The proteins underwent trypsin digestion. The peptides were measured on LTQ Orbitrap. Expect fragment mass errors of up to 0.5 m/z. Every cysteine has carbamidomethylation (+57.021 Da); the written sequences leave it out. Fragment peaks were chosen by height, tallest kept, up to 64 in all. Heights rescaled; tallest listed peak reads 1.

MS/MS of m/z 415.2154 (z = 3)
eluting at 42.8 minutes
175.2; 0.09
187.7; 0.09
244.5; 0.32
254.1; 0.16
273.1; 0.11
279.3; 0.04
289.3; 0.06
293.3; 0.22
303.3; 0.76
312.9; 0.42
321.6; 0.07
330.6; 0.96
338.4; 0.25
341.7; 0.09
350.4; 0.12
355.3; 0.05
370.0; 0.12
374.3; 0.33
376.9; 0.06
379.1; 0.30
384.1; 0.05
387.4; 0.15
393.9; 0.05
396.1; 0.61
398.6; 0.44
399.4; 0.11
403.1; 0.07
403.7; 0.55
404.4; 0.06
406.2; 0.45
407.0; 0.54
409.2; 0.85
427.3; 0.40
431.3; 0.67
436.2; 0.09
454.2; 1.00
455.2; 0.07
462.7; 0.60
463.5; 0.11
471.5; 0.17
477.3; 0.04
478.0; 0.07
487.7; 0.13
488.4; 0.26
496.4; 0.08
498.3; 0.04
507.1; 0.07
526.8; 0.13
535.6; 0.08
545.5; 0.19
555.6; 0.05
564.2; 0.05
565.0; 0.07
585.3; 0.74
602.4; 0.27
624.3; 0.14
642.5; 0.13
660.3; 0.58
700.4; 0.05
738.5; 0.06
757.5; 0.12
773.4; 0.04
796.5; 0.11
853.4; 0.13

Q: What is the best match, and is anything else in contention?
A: RPTVMNGGGAQR, probability 99%

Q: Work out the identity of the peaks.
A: 175.2 [y_1+] | 187.7 [y_3++] | 254.1 [b_2+] | 273.1 [y_6++] | 293.3 [b_5++] | 303.3 [y_2+] | 330.6 [y_7++] | 350.4 [b_6++] | 355.3 [b_3+] | 370.0 [b_7-H2O++] | 374.3 [y_3+] | 379.1 [b_7++] | 396.1 [y_8++] | 409.2 [precursor-H2O+++] | 431.3 [y_4+] | 454.2 [b_4+] | 455.2 [b_4+ M+1] | 471.5 [b_10++] | 488.4 [y_5+] | 535.6 [b_11++ or y_11-H2O++] | 545.5 [y_6+] | 585.3 [b_5+] | 738.5 [b_7-H2O+] | 773.4 [y_8-NH3+]

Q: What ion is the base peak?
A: m/z 454.2 = b_4+; the first 4 residues (RPTV), charge 1+.

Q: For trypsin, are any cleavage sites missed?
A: Missed sites: 0.